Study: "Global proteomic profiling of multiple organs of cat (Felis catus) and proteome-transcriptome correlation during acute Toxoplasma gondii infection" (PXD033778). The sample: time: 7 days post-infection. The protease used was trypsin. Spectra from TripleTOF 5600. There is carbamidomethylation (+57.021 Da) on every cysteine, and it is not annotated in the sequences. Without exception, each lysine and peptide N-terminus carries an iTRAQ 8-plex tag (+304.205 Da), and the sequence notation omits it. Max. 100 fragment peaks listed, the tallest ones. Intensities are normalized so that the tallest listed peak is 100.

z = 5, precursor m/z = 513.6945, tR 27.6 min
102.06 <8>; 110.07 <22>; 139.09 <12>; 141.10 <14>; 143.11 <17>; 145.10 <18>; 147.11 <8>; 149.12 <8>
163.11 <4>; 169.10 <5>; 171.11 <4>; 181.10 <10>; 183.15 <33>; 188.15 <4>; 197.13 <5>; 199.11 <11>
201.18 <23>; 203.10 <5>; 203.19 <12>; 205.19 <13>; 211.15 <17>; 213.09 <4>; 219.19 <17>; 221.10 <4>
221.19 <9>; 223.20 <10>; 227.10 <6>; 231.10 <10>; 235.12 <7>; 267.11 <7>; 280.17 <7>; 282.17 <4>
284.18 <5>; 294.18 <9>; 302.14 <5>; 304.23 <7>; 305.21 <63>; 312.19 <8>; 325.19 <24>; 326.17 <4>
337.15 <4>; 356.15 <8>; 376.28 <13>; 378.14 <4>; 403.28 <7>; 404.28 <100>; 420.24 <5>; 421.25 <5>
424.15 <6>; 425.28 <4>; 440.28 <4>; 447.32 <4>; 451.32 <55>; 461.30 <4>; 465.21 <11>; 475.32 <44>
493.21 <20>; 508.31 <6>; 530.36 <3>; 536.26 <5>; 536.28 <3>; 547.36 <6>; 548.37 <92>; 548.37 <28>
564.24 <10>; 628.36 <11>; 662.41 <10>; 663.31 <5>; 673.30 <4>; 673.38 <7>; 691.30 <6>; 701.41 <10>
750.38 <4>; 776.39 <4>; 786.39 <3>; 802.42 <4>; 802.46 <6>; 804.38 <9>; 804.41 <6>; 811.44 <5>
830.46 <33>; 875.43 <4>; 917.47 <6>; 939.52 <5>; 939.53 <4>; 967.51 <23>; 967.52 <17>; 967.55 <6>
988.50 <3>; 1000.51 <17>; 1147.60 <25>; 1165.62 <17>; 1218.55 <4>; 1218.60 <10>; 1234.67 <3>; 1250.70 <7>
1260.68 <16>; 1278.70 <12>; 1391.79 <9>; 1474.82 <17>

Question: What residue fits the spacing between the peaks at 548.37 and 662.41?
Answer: Here the gap is 114.04, a match for asparagine (N) with its residue mass of 114.04.

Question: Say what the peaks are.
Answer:
404.28 b1
305.21 intact tag
451.32 y1
475.32 b2
830.46 b5
548.37 y2
1147.60 b8-H2O
325.19 int(PLN)
110.07 Imm-H
493.21 int(PEEH)
1474.82 b11-H2O
967.52 b6
1165.62 b8
1260.68 b9-H2O
376.28 a1
1278.70 b9
465.21 int(EHPT)
701.41 b4
662.41 y3
1391.79 b10
294.18 int(PTL-H2O)
356.15 int(PEE)
312.19 int(PTL)
102.06 Imm-E
1250.70 a9
802.46 a5
691.30 int(PEEHPT)
302.14 int(TEA)
939.52 a6
811.44 b12++
447.32 a2
425.28 int(PTLL)
530.36 y2-H2O

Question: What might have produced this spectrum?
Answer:
1) VAPEEHPTLLTEAPLNPK (prob. 0.99)

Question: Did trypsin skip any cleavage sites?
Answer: Zero missed sites.

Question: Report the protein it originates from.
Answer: Actin alpha cardiac muscle 1 (ACTC1, A0ABI7ZQP5), residues 337 to 354; number of other genes with the same peptide: 2.